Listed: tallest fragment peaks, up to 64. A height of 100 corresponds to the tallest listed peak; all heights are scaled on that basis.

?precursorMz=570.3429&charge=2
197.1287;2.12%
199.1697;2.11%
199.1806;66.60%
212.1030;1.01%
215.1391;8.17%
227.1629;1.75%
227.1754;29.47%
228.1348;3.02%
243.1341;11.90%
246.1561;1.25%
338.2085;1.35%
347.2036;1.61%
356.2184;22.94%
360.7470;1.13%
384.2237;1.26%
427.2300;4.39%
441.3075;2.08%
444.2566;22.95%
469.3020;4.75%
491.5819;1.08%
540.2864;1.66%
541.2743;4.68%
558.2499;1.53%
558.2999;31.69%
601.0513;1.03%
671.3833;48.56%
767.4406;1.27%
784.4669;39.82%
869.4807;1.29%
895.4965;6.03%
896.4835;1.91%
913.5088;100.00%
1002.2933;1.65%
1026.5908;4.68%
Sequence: LIEIINPTAR (prob. 99%)
Chemical formula: C51H90N14O15
Theoretical neutral mass: 1138.6710 Da
Error: +0.2 ppm
Explained intensity: 97%
Protein match: Small ribosomal subunit protein uS10 (rpsJ, Q8KAH1)
Position in protein: 74-83
Peaks accounted for: a2 = 199.1806 | int. NP = 212.1030 | int. IE-28 = 215.1391 | b2 = 227.1754 | int. IN = 228.1348 | int. IE = 243.1341 | y2 = 246.1561 | b3-18 = 338.2085 | y3 = 347.2036 | b3 = 356.2184 | y7-17^2 = 384.2237 | y4-17 = 427.2300 | a4 = 441.3075 | y4 = 444.2566 | b4 = 469.3020 | y5-18 = 540.2864 | y5-17 = 541.2743 | y5 = 558.2999 | y6 = 671.3833 | y7-17 = 767.4406 | y7 = 784.4669 | y8-18 = 895.4965 | y8-17 = 896.4835 | y8 = 913.5088 | y9 = 1026.5908

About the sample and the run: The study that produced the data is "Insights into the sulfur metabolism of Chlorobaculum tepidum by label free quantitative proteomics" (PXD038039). Derived from Chlorobaculum tepidum TLS. The sample: material: whole cell lysate; time: 40 hours post incubation. Peptides were produced with trypsin as the protease. Ion dissociation was performed by HCD.